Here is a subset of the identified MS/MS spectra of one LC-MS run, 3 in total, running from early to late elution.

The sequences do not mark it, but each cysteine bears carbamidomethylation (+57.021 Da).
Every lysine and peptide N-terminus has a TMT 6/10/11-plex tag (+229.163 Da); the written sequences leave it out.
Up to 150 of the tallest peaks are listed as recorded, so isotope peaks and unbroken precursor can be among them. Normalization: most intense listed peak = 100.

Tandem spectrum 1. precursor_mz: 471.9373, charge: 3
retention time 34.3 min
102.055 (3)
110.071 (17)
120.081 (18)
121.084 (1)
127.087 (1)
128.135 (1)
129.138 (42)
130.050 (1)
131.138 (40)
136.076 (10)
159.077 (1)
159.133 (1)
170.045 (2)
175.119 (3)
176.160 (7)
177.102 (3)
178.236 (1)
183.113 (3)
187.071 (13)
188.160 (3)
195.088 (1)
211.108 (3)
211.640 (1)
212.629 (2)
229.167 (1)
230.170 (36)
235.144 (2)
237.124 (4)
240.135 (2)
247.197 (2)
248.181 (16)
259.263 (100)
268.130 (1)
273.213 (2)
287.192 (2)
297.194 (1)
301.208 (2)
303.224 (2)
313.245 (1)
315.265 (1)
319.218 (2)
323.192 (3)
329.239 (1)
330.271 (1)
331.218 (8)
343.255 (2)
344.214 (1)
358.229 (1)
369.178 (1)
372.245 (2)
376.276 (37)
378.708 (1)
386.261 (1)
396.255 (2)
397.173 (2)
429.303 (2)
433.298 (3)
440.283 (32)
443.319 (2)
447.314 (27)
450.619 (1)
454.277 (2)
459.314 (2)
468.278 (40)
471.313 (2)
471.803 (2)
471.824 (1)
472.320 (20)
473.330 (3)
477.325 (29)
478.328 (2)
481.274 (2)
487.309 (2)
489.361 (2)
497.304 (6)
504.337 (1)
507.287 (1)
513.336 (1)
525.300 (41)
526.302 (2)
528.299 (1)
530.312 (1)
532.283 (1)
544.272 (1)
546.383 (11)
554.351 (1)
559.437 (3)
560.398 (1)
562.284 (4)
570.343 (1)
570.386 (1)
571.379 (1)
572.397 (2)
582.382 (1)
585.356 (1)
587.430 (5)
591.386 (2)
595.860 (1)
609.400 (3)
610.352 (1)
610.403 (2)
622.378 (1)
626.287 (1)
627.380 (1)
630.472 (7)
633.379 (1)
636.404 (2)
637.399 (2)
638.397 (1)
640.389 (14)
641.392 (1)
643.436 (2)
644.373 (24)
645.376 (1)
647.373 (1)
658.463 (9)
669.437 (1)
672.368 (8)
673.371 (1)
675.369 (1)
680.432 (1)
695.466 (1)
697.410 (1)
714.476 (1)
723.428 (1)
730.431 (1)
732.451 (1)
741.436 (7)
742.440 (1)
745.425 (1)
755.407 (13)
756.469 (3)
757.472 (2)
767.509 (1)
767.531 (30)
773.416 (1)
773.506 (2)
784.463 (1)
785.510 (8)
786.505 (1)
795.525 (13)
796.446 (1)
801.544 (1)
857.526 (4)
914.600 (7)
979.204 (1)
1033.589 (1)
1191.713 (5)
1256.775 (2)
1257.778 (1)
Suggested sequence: THGFTYTK isolated at M+1 [0.99]
Mods: only the fixed ones
Formula: C60[13C]8H103N13[15N]2O17
Calculated mass: 1411.7865 Da
Ions assigned: Imm-H = 110.07, Imm-F = 120.08, Imm-F isotope = 121.08, reporter = 128.14, reporter = 129.14, reporter = 131.14, Imm-Y = 136.08, cleaved tag = 230.17, a1 = 303.22, b1 = 331.22, y1 = 376.28, a2 = 440.28, y2-H2O = 459.31, b2 = 468.28, y2 = 477.33, y2 isotope = 478.33, a3 = 497.30, b3-H2O = 507.29, b3 = 525.30, b3 isotope = 526.30, y3-H2O = 622.38, y3 = 640.39, y3 isotope = 641.39, a4 = 644.37, a4 isotope = 645.38, b4 = 672.37, b4 isotope = 673.37, y4-H2O = 723.43, y4 = 741.44, y4 isotope = 742.44, a5 = 745.43, b5-H2O = 755.41, b5 = 773.42

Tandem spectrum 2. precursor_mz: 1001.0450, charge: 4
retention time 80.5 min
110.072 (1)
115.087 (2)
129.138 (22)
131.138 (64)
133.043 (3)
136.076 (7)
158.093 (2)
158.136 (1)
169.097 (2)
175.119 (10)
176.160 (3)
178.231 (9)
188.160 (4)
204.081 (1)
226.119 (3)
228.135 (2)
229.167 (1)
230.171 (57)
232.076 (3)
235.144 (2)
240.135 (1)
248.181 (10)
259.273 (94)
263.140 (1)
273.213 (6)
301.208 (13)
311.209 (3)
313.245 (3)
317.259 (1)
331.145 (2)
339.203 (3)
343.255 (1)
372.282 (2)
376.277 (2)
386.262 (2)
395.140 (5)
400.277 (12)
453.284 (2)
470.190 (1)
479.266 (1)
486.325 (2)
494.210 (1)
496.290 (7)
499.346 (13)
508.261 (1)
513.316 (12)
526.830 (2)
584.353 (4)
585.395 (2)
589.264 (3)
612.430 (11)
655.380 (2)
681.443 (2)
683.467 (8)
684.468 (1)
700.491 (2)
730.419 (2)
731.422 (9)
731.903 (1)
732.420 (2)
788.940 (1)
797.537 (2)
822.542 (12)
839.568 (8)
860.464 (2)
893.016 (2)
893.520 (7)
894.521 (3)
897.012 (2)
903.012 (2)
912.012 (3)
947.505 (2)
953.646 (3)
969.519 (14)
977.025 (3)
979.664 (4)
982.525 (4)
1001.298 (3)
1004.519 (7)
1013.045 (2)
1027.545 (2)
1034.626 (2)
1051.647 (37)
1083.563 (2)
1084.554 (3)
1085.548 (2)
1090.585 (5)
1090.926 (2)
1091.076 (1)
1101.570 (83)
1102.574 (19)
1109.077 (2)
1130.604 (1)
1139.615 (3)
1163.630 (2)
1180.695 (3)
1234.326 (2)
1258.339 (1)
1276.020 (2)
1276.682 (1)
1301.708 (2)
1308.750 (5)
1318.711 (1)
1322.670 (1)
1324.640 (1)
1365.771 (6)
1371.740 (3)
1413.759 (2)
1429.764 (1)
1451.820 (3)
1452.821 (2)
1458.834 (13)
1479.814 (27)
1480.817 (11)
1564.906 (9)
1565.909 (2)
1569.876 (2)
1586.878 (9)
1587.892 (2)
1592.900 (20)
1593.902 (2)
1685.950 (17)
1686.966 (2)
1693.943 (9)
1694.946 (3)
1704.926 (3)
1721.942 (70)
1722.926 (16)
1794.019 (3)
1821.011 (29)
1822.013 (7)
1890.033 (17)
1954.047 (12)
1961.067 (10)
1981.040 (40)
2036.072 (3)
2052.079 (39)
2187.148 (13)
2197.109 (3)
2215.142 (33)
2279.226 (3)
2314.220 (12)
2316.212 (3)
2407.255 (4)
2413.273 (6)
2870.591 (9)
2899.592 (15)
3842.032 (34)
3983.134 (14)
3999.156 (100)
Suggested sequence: AVVLARPDEQGNLEVCAYVVQKPGSEFAPAGLR isolated at M+2 [0.99]
Mods: only the fixed ones
Formula: C172[13C]8H290N46[15N]2O52S
Calculated mass: 3998.1454 Da
Ions assigned: reporter = 129.14, reporter = 131.14, Imm-C(cam) = 133.04, Imm-Y = 136.08, y1-NH3 = 158.09, AP internal = 169.10, y1 = 175.12, CA-CO internal = 204.08, PAG internal = 226.12, NL internal = 228.14, cleaved tag = 230.17, CA internal = 232.08, YV-CO internal = 235.14, APA internal = 240.14, YV internal = 263.14, a1 = 273.21, b1 = 301.21, VCA internal = 331.15, PAGL internal = 339.20, a2 = 372.28, CAY internal = 395.14, b2 = 400.28, PDEQ internal = 470.19, QK internal = 486.33, VCAY internal = 494.21, y5-NH3 = 496.29, b3 = 499.35, y5 = 513.32, y6 = 584.35, VQK internal = 585.40, PGSEFA internal = 589.26, b4 = 612.43, b5 = 683.47, b5 isotope = 684.47, y7 = 731.42, b12-NH3^2 = 731.90, y7 isotope = 732.42, b6-NH3 = 822.54, b6 = 839.57, y8 = 860.46, y15^2 = 893.02, y15^2 isotope = 893.52, y9 = 947.51, y10 = 1004.52, b8-NH3 = 1034.63, b8 = 1051.65, y11-H2O = 1083.56, y11-NH3 = 1084.55, y11 = 1101.57, y11 isotope = 1102.57, y19-H2O^2 = 1130.60, y19^2 = 1139.62, b9 = 1180.70, b10 = 1308.75, b11 = 1365.77, a12 = 1451.82, a12 isotope = 1452.82, y12 = 1458.83, b12 = 1479.81, b12 isotope = 1480.82, a13 = 1564.91, a13 isotope = 1565.91, y13 = 1586.88, y13 isotope = 1587.89, b13 = 1592.90, b13 isotope = 1593.90, y14 = 1685.95, y14 isotope = 1686.97, a14 = 1693.94, a14 isotope = 1694.95, b14-NH3 = 1704.93, b14 = 1721.94, b15 = 1821.01, b15 isotope = 1822.01, b16 = 1981.04, b17 = 2052.08, a18 = 2187.15, b18 = 2215.14, b19 = 2314.22, y20 = 2407.26, b20 = 2413.27, precursor = 3999.16

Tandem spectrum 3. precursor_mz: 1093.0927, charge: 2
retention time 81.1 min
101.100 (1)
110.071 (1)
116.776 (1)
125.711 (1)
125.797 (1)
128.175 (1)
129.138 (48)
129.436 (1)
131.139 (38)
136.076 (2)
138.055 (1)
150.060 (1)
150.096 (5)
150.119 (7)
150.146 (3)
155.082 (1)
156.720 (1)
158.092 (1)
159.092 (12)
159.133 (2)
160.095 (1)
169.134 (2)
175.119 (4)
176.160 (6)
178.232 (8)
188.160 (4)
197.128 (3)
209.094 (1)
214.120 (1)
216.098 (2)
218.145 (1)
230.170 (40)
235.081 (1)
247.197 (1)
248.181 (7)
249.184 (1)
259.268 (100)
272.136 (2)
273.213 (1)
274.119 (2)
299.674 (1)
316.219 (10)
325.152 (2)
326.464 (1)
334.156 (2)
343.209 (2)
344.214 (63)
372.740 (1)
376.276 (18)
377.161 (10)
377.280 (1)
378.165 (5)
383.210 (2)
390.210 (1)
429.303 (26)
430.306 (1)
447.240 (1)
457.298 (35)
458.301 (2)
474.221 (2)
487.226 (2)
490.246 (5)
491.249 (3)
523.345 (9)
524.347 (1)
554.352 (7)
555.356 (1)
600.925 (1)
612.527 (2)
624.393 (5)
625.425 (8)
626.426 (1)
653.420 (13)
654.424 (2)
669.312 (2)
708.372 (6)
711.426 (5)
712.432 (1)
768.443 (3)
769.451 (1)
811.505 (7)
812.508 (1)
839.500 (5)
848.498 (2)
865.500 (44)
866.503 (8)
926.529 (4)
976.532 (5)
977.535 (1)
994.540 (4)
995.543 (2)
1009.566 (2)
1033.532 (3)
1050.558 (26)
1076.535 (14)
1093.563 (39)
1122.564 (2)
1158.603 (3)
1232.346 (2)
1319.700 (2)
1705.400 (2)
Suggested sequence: NLPVWSTYEPGSTFK isolated at M+1 [0.99]
Mods: only the fixed ones
Formula: C97[13C]8H156N20[15N]2O28
Calculated mass: 2183.1669 Da
Ions assigned: reporter = 129.14, reporter = 131.14, Imm-Y = 136.08, PG internal = 155.08, Imm-W = 159.09, Imm-W isotope = 160.10, PV-CO internal = 169.13, PV internal = 197.13, cleaved tag = 230.17, WS internal = 274.12, a1 = 316.22, b1 = 344.21, y1 = 376.28, y1 isotope = 377.28, PVW internal = 383.21, a2 = 429.30, a2 isotope = 430.31, b2 = 457.30, b2 isotope = 458.30, y2 = 523.35, y2 isotope = 524.35, b3 = 554.35, b3 isotope = 555.36, y3 = 624.39, a4 = 625.43, a4 isotope = 626.43, b4 = 653.42, b4 isotope = 654.42, y4 = 711.43, y4 isotope = 712.43, y5 = 768.44, y5 isotope = 769.45, a5 = 811.51, a5 isotope = 812.51, b5 = 839.50, y6 = 865.50, y6 isotope = 866.50, b6 = 926.53, y7-H2O = 976.53, y7-H2O isotope = 977.54, y7 = 994.54, y7 isotope = 995.54, b7-H2O = 1009.57

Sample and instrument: Sample: Bacillus subtilis PY79. Protein digestion was performed with trypsin. The instrument was Orbitrap Fusion.